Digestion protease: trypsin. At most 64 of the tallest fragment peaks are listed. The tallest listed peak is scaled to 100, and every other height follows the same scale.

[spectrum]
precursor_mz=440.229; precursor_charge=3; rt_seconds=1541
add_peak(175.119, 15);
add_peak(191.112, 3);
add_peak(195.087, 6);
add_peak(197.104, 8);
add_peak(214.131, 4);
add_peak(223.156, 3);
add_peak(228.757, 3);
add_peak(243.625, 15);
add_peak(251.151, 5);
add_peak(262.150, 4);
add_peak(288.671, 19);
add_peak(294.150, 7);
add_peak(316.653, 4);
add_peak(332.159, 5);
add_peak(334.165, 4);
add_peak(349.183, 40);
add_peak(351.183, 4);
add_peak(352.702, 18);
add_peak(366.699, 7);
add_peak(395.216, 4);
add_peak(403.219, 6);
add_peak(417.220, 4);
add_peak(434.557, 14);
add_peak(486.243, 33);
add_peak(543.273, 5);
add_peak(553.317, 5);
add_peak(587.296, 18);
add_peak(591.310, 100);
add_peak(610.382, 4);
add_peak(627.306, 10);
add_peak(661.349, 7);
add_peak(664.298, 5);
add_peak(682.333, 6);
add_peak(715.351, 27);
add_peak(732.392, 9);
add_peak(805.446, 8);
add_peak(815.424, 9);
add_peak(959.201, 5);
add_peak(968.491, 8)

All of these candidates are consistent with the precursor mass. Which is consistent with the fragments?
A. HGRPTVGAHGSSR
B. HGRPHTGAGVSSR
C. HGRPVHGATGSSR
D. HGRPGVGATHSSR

D, peptide HGRPGVGATHSSR. Tally of matched b and y ions: 8 for A, 7 for B, 7 for C and 16 for D.

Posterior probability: 99%
Assigned peaks: 175.119 -> y1, 262.150 -> y2, 349.183 -> y3, 486.243 -> y4, 243.625 -> y4++, 587.296 -> y5, 294.150 -> y5++, 715.351 -> y7, 968.491 -> y10, 591.310 -> y12++, 195.087 -> b2, 351.183 -> b3, 661.349 -> b7, 732.392 -> b8, 366.699 -> b8++, 417.220 -> b9++, 332.159 -> y3-NH3, 334.165 -> b3-NH3, 815.424 -> b9-H2O, 434.557 -> parent-NH3+++, 214.131 -> int GR